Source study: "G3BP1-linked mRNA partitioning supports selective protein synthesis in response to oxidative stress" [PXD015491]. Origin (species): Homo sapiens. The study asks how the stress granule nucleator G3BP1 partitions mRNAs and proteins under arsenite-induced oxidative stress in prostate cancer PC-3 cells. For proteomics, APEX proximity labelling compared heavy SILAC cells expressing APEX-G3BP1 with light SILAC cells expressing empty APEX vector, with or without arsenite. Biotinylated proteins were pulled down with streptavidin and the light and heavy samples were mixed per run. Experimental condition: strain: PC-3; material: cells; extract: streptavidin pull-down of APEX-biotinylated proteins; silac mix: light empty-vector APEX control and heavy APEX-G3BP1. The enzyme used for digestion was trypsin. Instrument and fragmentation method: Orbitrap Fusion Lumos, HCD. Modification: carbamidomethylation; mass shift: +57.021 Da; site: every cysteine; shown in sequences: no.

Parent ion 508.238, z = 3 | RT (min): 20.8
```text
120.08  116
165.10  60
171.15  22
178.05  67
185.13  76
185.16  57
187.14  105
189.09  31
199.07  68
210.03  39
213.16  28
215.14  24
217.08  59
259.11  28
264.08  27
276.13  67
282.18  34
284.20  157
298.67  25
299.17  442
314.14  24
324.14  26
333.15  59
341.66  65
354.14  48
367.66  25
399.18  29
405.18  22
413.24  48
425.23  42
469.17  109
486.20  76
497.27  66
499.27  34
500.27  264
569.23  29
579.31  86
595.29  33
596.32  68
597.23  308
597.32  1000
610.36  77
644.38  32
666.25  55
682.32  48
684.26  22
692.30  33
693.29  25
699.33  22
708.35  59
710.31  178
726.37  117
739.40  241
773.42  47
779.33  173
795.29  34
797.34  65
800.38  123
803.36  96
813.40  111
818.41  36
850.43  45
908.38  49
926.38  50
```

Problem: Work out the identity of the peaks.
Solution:
185.13 → y1
189.09 → a2
199.07 → b2-H2O
217.08 → b2
284.20 → y2
299.17 → y5 2+
314.14 → int SEP
354.14 → b3
399.18 → b7 2+
413.24 → y3
469.17 → b4
500.27 → y4
569.23 → a5
579.31 → y5-H2O
597.23 → b5
597.32 → y5
682.32 → a6
692.30 → b6-H2O
693.29 → b6-NH3
708.35 → y6-H2O
710.31 → b6
726.37 → y6
779.33 → b7-H2O
797.34 → b7
813.40 → y7
908.38 → b8-H2O
926.38 → b8

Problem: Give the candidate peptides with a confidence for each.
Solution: DTHDQLSEPSEVR[Label:13C(6)15N(4)] (99%)